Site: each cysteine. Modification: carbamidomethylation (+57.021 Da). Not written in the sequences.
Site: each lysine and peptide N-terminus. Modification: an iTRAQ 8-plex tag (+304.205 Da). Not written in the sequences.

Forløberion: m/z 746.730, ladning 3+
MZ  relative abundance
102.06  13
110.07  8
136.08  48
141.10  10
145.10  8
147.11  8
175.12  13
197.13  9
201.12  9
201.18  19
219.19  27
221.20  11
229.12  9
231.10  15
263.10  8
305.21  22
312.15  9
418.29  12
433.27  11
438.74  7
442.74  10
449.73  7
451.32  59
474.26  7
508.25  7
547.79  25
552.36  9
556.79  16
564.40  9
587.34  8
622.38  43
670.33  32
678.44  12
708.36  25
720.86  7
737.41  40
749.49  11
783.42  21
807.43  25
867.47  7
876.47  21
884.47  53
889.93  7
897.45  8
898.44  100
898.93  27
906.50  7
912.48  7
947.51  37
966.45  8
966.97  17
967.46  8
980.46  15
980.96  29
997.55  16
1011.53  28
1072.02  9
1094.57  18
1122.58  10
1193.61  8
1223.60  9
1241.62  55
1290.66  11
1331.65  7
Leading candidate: SYDLDITEIFDGNK - near certain, 99%
Mods: only the fixed ones
Elemental formula: C86[13C]14H156N22[15N]2O33
Matched intensity: 52%
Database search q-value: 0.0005
Neutral mass: 2237.168 Da
Order not shown by the fragments: S1-D3, T7-E8, G12-N13
Fragment annotation:
102.06  imm(E)
136.08  imm(Y)
201.12  int. DL-CO
229.12  int. DL
231.10  int. TE
263.10  int. FD
305.21  intact tag
442.74  y5++
451.32  y1+
622.38  y3+
670.33  b3+
737.41  y4+
783.42  b4+
884.47  y5+
898.44  b5+
997.55  y6+
1011.53  b6+
1094.57  b7-H2O+
1223.60  b8-H2O+
1241.62  b8+

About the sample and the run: Sample organism: Phaeodactylum tricornutum. Recorded for this sample: material: cells. The enzyme used for digestion was trypsin. Data acquired on LTQ Orbitrap Velos.